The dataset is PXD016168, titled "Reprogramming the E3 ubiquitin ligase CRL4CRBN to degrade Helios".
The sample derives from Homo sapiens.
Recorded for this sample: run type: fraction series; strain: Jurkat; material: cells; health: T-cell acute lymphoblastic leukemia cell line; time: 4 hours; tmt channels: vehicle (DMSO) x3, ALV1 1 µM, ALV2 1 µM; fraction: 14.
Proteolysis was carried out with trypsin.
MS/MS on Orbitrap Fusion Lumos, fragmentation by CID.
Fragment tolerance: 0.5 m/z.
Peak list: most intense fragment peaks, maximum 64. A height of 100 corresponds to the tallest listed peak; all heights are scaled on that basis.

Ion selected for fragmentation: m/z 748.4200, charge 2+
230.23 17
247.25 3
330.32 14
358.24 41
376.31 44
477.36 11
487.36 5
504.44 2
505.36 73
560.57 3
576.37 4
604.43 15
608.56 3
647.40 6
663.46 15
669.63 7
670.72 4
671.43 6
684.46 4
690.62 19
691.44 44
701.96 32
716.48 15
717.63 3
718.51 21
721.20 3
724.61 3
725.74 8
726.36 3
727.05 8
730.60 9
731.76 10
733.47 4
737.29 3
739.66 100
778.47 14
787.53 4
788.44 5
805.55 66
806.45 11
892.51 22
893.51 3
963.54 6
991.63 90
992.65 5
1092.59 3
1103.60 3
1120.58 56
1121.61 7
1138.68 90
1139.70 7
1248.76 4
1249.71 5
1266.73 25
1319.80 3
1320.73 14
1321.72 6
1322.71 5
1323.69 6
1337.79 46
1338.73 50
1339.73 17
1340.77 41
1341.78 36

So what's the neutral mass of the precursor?
Neutral mass: 1494.825 Da; formula: (m/z − 1.00728) × 2.

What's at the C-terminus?
Lysine (K).

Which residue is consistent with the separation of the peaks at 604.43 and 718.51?
The observed gap, 114.08, agrees with the residue mass of asparagine (N), 114.04.

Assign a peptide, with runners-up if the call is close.
  (tmt)-QFWSNVEK(tmt) (confidence 99%)

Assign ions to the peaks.
  330.32 a1
  358.24 b1
  376.31 y1
  477.36 a2
  505.36 y2 or b2
  604.43 y3
  663.46 a3
  691.44 b3
  718.51 y4
  739.66 p-H2O^2
  778.47 b4
  787.53 y5-H2O
  788.44 y5-NH3
  805.55 y5
  806.45 y5+i
  892.51 b5
  893.51 b5+i
  963.54 a6
  991.63 y6
  992.65 y6+i
  1092.59 a7
  1103.60 b7-NH3
  1120.58 b7
  1138.68 y7
  1139.70 y7+i

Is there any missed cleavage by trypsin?
No.

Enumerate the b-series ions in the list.
b1, b3, b4, b5 and b7.

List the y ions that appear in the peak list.
y1, y3, y4, y5, y6 and y7.